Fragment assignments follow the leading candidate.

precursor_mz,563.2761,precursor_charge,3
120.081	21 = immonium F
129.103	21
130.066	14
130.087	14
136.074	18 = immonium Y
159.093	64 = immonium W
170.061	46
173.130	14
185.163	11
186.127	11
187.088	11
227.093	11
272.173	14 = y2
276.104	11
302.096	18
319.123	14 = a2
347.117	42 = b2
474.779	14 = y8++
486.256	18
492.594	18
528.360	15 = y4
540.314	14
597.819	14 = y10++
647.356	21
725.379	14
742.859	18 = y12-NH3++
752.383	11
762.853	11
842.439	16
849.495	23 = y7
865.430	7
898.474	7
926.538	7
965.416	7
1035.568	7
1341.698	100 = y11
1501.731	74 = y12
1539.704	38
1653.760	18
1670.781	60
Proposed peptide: WC(+57.02)FDMVTGYKKPR
Certainty: confident, 99%
Modified residues: carbamidomethylation on C2; Elemental formula: C77H114N20O19S2; Calculated monoisotopic mass: 1686.8011 Da; Bonds covered: 7 of 12

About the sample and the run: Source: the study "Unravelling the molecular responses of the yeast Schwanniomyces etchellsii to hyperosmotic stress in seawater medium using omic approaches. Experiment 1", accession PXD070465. Conditions of this sample: organism: Schwanniomyces etchellsii; strain: CECT 11406; material: yeast cells. The proteins had been digested by trypsin. For these measurements the instrument was TripleTOF 6600+.